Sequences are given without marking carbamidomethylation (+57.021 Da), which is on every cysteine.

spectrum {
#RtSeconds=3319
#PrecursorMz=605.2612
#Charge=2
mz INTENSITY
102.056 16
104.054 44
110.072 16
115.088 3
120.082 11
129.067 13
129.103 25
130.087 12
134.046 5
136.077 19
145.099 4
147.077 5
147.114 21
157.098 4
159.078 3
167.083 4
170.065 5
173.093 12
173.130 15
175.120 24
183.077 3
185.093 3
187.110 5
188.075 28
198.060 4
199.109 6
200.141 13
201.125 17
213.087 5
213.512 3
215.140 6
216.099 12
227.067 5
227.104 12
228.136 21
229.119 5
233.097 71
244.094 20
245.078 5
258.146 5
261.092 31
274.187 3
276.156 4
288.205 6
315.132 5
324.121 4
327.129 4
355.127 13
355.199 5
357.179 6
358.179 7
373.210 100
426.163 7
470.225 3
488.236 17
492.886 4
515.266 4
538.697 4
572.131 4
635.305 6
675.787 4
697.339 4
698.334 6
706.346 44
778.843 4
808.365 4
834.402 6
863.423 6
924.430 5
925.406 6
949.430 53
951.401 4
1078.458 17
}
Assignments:
- immonium E, 102.056
- immonium M, 104.054
- immonium F, 120.082
- y1-H2O, 129.103
- y1-NH3, 130.087
- y1, 147.114
- int. DP-CO, 185.093
- int. PE-CO, 199.109
- int. DP, 213.087
- int. N[Deamidated]Q-CO, 216.099
- int. EN[Deamidated]-H2O, 227.067
- int. PE, 227.104
- a2, 233.097
- int. N[Deamidated]Q, 244.094
- int. EN[Deamidated], 245.078
- y2-H2O, 258.146
- b2, 261.092
- y2, 276.156
- int. N[Deamidated]QA, 315.132
- y3-H2O, 355.199
- y3, 373.210
- y4-H2O, 470.225
- y4, 488.236
- y5, 635.305
- y6, 706.346
- y7, 834.402
- y8, 949.430
- y9, 1078.458
Suggested sequence: MEN[Deamidated]QAFDPEK
Assignment confidence: 0.98
Next best: -
Modifications: deamidation on N3; Precursor error: +4.9 ppm; Intensity explained: 62%; Cleavages seen: 9 of 9; Protein: Translocating chain-associated membrane protein 2 (TRAM2, Q15035); Protein positions: 274-283; Order not fixed by the main ion series: none

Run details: The material is from Homo sapiens. The sample: method: Q Exactive, LC-MS/MS. Protease: trypsin. The data were collected using HCD fragmentation.